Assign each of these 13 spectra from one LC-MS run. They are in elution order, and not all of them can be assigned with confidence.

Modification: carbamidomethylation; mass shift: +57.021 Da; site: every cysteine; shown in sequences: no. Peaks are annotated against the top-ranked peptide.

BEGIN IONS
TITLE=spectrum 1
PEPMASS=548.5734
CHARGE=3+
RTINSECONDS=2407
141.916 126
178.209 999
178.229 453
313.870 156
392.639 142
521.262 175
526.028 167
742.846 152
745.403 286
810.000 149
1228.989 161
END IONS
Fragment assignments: 745.40 (y6)
Candidates:
* NSFCCTELNEEIK	tentative

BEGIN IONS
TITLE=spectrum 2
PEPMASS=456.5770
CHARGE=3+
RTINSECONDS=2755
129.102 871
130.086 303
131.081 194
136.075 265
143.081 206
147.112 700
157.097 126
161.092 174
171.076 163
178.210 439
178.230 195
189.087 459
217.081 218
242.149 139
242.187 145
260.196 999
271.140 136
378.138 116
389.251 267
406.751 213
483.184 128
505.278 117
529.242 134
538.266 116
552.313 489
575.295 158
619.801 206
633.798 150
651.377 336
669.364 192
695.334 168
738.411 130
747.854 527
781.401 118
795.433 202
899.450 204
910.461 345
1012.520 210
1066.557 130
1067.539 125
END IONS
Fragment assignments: 147.11 (y1 +K) | 389.25 (y2 +K[+114.0429]) | 552.31 (y3 +Y) | 651.38 (y4 +V) | 738.41 (y5 +S) | 795.43 (y6 +G) | 910.46 (y7 +D) | 1066.56 (y9 +GV) | 189.09 (b2 +ST) | 129.10 (y1-H2O) | 130.09 (y1-NH3) | 171.08 (b2-H2O) | 161.09 (a2) | 505.28 (VYK[+114.0429] internal) | 136.08 (immonium Y)
Candidates:
* STIGVDGSVYK[+114.0429]K	confident
Mods: a diglycine remnant of ubiquitin on K11
Chemical formula: C59H98N16O21
Mass error: -0.1 ppm
Backbone bonds with an ion: 9 of 11
Residues whose order the peaks leave open: S1-T2, G4-V5

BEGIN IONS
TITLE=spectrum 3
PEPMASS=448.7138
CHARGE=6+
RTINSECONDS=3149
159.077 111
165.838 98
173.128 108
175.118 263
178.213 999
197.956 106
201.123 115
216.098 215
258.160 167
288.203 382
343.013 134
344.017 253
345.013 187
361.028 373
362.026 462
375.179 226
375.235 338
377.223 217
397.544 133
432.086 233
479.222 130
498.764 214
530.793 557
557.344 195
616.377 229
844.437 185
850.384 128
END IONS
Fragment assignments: 175.12 (y1 +R) | 288.20 (y2 +L) | 375.24 (y3 +S) | 616.38 (y5 +QL) | 377.22 (y6^2+ +H) | 498.76 (y8^2+ +NE) | 159.08 (a2)
Candidates:
* ADK[+114.0429]DYHFKVDNDENEHQLSLR	tentative
* ADKDYHFK[+114.0429]VDNDENEHQLSLR	doubtful

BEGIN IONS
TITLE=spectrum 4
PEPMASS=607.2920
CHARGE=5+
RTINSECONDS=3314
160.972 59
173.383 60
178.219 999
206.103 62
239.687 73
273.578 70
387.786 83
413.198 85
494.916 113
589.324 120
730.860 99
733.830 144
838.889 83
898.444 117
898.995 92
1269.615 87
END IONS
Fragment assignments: 589.32 (y5) | 733.83 (y12^2+) | 838.89 (y14^2+ +PL) | 206.10 (b3^2+ +[-17.0265]-QK[+114.0429]G)
Candidates:
* [-17.0265]-QK[+114.0429]GFHPHSKDPPLFCSCSHVTVVDR	doubtful
* [-17.0265]-QKGFHPHSK[+114.0429]DPPLFCSCSHVTVVDR	doubtful

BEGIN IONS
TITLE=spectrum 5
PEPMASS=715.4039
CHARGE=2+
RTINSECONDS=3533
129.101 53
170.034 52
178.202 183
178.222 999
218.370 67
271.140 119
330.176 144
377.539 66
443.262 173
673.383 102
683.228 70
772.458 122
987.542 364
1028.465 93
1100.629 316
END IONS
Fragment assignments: 673.38 (y6) | 772.46 (y7 +V) | 987.54 (y9 +SQ) | 1100.63 (y10 +I) | 330.18 (b2 +SK[+114.0429]) | 443.26 (b3 +I) | 129.10 (y1-H2O)
Candidates:
* SK[+114.0429]ISQVLGNEIK	fairly confident
Mods: a diglycine remnant of ubiquitin on K2
Chemical formula: C61H108N18O21
Mass error: -0.3 ppm
Backbone bonds with an ion: 4 of 11
Residues whose order the peaks leave open: S1-K2, S4-Q5, L7-K12

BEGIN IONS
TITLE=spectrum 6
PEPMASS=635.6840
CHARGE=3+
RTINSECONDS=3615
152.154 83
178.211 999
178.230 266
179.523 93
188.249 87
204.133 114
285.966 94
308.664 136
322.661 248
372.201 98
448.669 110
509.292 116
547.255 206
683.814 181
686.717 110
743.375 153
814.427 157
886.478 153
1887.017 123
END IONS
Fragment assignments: 204.13 (y2 +GK) | 547.26 (b5) | 322.66 (b6^2+ +P) | 743.38 (b7 +V) | 372.20 (b7^2+) | 814.43 (b8 +A) | 509.29 (y8-NH3^2+)
Candidates:
* GRDAFPVAGQK[+114.0429]LIYAGK	fairly confident
Mods: a diglycine remnant of ubiquitin on K11
Chemical formula: C86H137N25O24
Mass error: +1.8 ppm
Backbone bonds with an ion: 5 of 16
Residues whose order the peaks leave open: G1-F5, G9-A15, G16-K17

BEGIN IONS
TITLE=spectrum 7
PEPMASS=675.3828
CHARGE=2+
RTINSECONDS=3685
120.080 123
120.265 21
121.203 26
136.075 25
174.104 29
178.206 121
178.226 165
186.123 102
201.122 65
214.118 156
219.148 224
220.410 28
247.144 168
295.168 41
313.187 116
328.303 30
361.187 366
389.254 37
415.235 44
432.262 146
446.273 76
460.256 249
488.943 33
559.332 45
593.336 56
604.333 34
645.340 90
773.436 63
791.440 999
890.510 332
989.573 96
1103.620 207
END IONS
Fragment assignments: 389.25 (y2 +K[+114.0429]K) | 446.27 (y3 +G) | 593.34 (y4 +F) | 791.44 (y6 +PT) | 890.51 (y7 +V) | 989.57 (y8 +V) | 1103.62 (y9 +N) | 247.14 (b2 +FV) | 361.19 (b3 +N) | 460.26 (b4 +V) | 773.44 (y6-H2O) | 219.15 (a2) | 432.26 (a4) | 186.12 (VN-CO internal) | 214.12 (VN internal) | 313.19 (VNV internal) | 645.34 (PTFGK[+114.0429] internal) | 120.08 (immonium F)
Candidates:
* FVNVVPTFGK[+114.0429]K	fairly confident
* FVNVVPTFGKK[+114.0429]	doubtful
Mods: a diglycine remnant of ubiquitin on K10
Chemical formula: C64H100N16O16
Mass error: +0.5 ppm
Backbone bonds with an ion: 7 of 10
Residues whose order the peaks leave open: F1-V2, P6-T7, K10-K11

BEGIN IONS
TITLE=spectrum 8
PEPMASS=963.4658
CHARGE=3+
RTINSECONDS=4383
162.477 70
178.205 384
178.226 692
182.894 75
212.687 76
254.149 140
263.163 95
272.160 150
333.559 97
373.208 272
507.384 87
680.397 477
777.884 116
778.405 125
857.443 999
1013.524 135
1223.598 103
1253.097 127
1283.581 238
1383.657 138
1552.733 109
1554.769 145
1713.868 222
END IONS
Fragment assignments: 373.21 (y3 +PEK) | 680.40 (y6 +PPL) | 1013.52 (y9 +DAF) | 1713.87 (y14) | 857.44 (y14^2+) | 272.16 (b3 +VAT) | 254.15 (b3-H2O)
Candidates:
* VATLNSEEESDPPTYK[+114.0429]DAFPPLPEK	tentative

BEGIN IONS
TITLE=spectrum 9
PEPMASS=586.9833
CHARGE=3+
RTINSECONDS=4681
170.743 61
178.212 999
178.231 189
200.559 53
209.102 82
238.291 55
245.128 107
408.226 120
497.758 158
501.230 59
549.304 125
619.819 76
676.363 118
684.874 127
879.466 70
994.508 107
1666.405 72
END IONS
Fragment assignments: 408.23 (y2 +K[+114.0429]F) | 209.10 (b2 +HA) | 994.51 (b9) | 497.76 (b9^2+) | 619.82 (b11^2+ +PF) | 676.36 (b12^2+ +L)
Candidates:
* HANAKPFEVPFLK[+114.0429]F	fairly confident
Mods: a diglycine remnant of ubiquitin on K13
Chemical formula: C85H123N21O20
Mass error: +1.6 ppm
Backbone bonds with an ion: 4 of 13
Residues whose order the peaks leave open: H1-A2, N3-V9, P10-F11, K13-F14

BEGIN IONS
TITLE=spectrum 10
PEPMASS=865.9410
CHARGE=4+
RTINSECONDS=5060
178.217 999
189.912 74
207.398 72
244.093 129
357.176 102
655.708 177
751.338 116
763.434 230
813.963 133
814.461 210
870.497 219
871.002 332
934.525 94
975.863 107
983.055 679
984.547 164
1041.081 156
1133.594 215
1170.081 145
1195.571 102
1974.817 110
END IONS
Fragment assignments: 763.43 (y12^2+) | 813.96 (y13^2+ +T) | 870.50 (y14^2+ +L) | 934.53 (y15^2+ +Q) | 983.06 (y16^2+ +P) | 655.71 (y16^3+) | 1133.59 (y18^2+ +WD) | 244.09 (b2 +DQ) | 357.18 (b3 +L) | 1170.08 (b19-H2O^2+) | 814.46 (y13^2+ isotope) | 871.00 (y14^2+ isotope)
Candidates:
* DQLYQQQYQWDPQLTPARPQGLFEK[+114.0429]LR	fairly confident
Mods: a diglycine remnant of ubiquitin on K25
Chemical formula: C156H234N44O46
Mass error: +0.7 ppm
Backbone bonds with an ion: 8 of 26
Residues whose order the peaks leave open: D1-Q2, Y4-Q9, W10-D11, P16-R27

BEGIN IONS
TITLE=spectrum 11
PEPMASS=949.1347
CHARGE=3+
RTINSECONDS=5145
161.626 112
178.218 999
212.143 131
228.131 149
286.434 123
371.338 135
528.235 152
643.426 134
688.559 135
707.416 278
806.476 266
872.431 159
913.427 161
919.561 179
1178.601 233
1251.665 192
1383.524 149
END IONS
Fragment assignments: 707.42 (y6) | 806.48 (y7 +V) | 919.56 (y8 +L) | 228.13 (b2 +VQ)
Candidates:
* VQETK[+114.0429]FGNAFTEEDSELVVNYIAK	tentative

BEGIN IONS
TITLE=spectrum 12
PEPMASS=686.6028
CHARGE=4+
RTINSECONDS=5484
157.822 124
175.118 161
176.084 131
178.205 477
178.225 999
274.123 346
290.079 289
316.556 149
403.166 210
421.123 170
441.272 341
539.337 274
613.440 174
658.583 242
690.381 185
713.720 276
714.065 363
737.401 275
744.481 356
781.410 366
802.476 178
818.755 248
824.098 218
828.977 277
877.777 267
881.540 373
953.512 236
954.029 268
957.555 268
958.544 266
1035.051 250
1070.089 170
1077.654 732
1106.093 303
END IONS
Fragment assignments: 175.12 (y1 +R) | 613.44 (y5) | 744.48 (y6 +M) | 881.54 (y7 +H) | 441.27 (y7^2+) | 1077.65 (y9 +PV) | 539.34 (y9^2+) | 828.98 (y14^2+) | 1070.09 (y18^2+) | 713.72 (y18^3+) | 737.40 (y19^3+ +A) | 824.10 (y21^3+ +EM) | 274.12 (b2 +IC) | 403.17 (b3 +E) | 290.08 (CE internal) | 421.12 (CEM internal)
Candidates:
* ICEMAAYFTHSNLQPVHMILVLR	fairly confident
Mods: only the fixed ones
Chemical formula: C123H195N33O32S3
Mass error: +0.5 ppm
Backbone bonds with an ion: 10 of 22
Residues whose order the peaks leave open: I1-C2, A6-T9, H10-Q14, P15-V16, I19-L22

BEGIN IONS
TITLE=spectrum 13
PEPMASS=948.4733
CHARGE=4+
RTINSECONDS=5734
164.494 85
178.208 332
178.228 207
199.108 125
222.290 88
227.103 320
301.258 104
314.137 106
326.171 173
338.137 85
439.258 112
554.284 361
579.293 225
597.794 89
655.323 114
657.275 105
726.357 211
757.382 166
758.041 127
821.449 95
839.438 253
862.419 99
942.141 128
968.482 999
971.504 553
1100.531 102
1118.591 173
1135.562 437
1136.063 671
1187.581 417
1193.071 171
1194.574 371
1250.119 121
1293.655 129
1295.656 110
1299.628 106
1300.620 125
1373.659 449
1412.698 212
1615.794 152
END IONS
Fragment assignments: 971.50 (y8) | 1100.53 (y9 +E) | 1187.58 (y10 +S) | 1373.66 (y11 +W) | 1615.79 (y12 +K[+114.0429]) | 1135.56 (y18^2+) | 757.38 (y18^3+) | 1193.07 (y19^2+ +D) | 579.29 (b5) | 726.36 (b6 +F) | 839.44 (b7 +L) | 968.48 (b8 +E) | 1194.57 (b10 +PE) | 597.79 (b10^2+) | 1293.66 (b11 +V) | 199.11 (EP-CO internal) | 227.10 (EP internal) | 314.14 (PES internal) | 326.17 (PEV internal) | 439.26 (PEVL internal) | 554.28 (PEVLD internal) | 1136.06 (y18^2+ isotope)
Candidates:
* EAHQLFLEPEVLDPESVELK[+114.0429]WSEPNEEELIK	fairly confident
Mods: a diglycine remnant of ubiquitin on K20
Chemical formula: C170H260N40O58
Mass error: +0.4 ppm
Backbone bonds with an ion: 13 of 30
Residues whose order the peaks leave open: E1-L5, P9-E10, P14-L19, P24-K31

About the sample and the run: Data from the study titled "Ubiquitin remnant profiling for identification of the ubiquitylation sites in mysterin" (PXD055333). The sample material stems from Homo sapiens. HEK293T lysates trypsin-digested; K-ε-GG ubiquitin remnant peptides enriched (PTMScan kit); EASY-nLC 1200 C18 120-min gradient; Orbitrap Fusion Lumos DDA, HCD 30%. Sample conditions: strain: HEK293T; material: cells; genotype: mysterin RZ finger mutant (H4509A) overexpression; extract: K-ε-GG ubiquitin remnant peptide enrichment. Protease for the digest: trypsin. Fragmentation was carried out by HCD, with Orbitrap Fusion Lumos as the instrument.